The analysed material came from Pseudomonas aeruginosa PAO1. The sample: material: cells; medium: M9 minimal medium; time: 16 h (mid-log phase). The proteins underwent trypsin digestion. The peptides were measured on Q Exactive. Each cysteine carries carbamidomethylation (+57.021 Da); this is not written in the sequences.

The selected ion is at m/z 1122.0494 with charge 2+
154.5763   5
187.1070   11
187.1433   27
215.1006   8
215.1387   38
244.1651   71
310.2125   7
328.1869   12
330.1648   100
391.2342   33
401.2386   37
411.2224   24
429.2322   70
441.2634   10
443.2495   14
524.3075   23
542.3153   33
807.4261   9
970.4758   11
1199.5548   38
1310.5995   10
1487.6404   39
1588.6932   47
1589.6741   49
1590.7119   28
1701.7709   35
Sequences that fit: {"TLDVILTCQGGDYTSEVFPK": "very high, 99%"}
Formula: C99H155N23O34S; Calculated mass: 2242.0828 Da; Error: +0.7 ppm; Cleavages seen: 11 of 19; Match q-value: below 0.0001; Source protein: Aspartate-semialdehyde dehydrogenase (asd, Q51344); Residues: 65-84; Protein's organism: Pseudomonas aeruginosa; Measured neutral mass: 2242.084 Da
Ions assigned:
154.5763   5 <unknown>
187.1070   11 <int(DV-CO)>
187.1433   27 <a2>
215.1006   8 <int(DV)>
215.1387   38 <b2>
244.1651   71 <y2>
310.2125   7 <unknown>
328.1869   12 <int(LDV)>
330.1648   100 <b3>
391.2342   33 <y3>
401.2386   37 <a4>
411.2224   24 <b4-H2O>
429.2322   70 <b4>
441.2634   10 <unknown>
443.2495   14 <unknown>
524.3075   23 <b5-H2O>
542.3153   33 <b5>
807.4261   9 <y7>
970.4758   11 <y8>
1199.5548   38 <y11>
1310.5995   10 <y12-NH3>
1487.6404   39 <y13>
1588.6932   47 <y14>
1589.6741   49 <unknown>
1590.7119   28 <unknown>
1701.7709   35 <y15>